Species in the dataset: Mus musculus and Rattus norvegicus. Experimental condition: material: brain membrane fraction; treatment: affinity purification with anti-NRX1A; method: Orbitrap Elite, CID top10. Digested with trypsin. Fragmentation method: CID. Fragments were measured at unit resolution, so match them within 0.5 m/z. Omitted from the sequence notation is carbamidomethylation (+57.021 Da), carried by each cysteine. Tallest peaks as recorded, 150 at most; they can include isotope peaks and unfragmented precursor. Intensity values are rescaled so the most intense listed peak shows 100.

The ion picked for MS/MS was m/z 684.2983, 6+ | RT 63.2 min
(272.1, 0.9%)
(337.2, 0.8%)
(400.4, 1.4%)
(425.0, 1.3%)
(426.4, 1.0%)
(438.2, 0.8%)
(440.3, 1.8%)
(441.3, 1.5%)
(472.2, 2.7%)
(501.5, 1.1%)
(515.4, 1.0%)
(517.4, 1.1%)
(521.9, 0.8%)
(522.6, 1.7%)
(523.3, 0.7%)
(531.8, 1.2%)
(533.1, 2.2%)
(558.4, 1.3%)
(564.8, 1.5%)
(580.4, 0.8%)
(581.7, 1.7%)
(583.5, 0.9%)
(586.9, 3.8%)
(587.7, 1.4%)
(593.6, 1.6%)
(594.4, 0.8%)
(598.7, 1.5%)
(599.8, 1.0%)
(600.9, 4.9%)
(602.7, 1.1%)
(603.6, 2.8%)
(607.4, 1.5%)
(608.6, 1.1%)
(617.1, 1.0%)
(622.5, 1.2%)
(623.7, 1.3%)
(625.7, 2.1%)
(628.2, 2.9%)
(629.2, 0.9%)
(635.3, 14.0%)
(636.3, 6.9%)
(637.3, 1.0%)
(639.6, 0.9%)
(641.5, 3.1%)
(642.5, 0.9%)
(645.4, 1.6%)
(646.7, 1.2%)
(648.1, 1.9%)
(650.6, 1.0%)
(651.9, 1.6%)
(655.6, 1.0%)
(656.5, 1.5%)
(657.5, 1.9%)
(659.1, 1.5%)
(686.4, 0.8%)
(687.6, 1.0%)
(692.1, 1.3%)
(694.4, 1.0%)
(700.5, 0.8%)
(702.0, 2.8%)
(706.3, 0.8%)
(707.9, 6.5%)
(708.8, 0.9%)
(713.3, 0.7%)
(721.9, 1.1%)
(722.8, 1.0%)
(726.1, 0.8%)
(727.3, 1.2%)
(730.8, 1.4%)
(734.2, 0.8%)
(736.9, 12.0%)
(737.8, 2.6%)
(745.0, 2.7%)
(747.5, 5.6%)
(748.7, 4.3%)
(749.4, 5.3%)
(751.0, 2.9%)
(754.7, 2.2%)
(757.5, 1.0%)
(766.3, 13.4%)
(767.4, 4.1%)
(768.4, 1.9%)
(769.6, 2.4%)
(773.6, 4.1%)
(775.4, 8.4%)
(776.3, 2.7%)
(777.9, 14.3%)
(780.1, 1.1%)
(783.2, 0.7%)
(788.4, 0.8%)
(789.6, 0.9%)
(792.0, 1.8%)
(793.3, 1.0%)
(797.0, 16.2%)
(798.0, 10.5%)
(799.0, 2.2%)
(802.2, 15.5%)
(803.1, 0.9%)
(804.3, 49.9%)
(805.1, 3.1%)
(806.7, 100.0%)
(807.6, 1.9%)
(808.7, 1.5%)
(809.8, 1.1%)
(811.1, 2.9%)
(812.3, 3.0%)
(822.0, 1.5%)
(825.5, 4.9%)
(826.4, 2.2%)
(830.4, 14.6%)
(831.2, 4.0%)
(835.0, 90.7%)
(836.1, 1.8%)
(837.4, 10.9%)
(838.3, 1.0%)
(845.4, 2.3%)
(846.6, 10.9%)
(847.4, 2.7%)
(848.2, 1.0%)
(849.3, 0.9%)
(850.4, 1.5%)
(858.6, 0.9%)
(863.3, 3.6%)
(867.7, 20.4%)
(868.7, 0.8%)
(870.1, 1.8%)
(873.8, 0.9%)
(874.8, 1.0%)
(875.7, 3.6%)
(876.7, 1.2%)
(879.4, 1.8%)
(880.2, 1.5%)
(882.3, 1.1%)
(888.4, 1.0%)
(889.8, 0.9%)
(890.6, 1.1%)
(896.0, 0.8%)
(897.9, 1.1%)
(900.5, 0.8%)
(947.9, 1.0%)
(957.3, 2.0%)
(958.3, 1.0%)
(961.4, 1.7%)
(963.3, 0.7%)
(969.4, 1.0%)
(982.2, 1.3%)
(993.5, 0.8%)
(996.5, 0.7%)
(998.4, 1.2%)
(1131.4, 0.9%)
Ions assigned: [(811.1, "y13 2+"), (736.9, "y18 3+"), (775.4, "y19 3+ +D"), (804.3, "y20 3+ +S"), (472.2, "b4"), (635.3, "b5 +Y"), (766.3, "b6 +M"), (747.5, "b12 2+"), (797.0, "b13 2+ +V"), (846.6, "b14 2+ +V"), (830.4, "y6-H2O"), (837.4, "y21 3+ or b14-H2O 2+"), (636.3, "b5 13C"), (767.4, "b6 13C"), (831.2, "y6-H2O 13C")]
Shortlist:
1. REEGYMLDDSHCVVSDSEAYHLGQEETDWFDKPR (confidence 99%)
Mods: only the fixed ones
Calculated mass: 4099.7589 Da
Precursor mass error: -3.1 ppm
Intensity explained: 28%
Bonds covered: 9 of 33
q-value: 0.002
Source protein: Protein bassoon (Bsn, O88737)
Observed mass: 4099.746 Da